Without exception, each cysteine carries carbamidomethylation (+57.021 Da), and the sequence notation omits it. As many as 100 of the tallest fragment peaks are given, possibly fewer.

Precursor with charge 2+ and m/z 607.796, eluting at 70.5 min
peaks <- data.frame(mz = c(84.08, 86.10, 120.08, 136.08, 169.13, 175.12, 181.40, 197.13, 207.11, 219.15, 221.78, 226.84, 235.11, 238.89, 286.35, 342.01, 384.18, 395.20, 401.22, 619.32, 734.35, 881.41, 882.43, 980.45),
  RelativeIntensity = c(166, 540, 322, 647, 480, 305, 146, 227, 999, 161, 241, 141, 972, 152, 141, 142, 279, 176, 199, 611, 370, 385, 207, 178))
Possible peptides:
1. AYVFDFAPER (0.99)
Modified residues: none
Chemical formula: C58H79N13O16
Calculated mass: 1213.5768 Da
Matched intensity: 62%
From protein: Type II restriction endonuclease, putative (SPD_1079, A0A0H2ZPQ1)
Position in protein: 545-554
Organism: Streptococcus pneumoniae
Order taken from the database: A1-Y2, F6-A7, P8-E9
Peak annotations:
| m/z | ion |
|---|---|
| 207.11 | a2 |
| 235.11 | b2 |
| 136.08 | Imm-Y |
| 619.32 | y5 |
| 881.41 | y7 |
| 734.35 | y6 |
| 120.08 | Imm-F |
| 175.12 | y1 |
| 384.18 | y3-NH3 |
| 401.22 | y3 |

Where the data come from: Organisms in this study: Streptococcus pneumoniae TIGR4 and Streptococcus pneumoniae D39. Sample conditions: strain: TIGR4; genotype: wild type; material: cell lysate; extract: size-exclusion fractions 4-5, >10 kDa, SDS-PAGE band. Digestion enzyme: trypsin. Measurements were performed with Q Exactive HF as the instrument.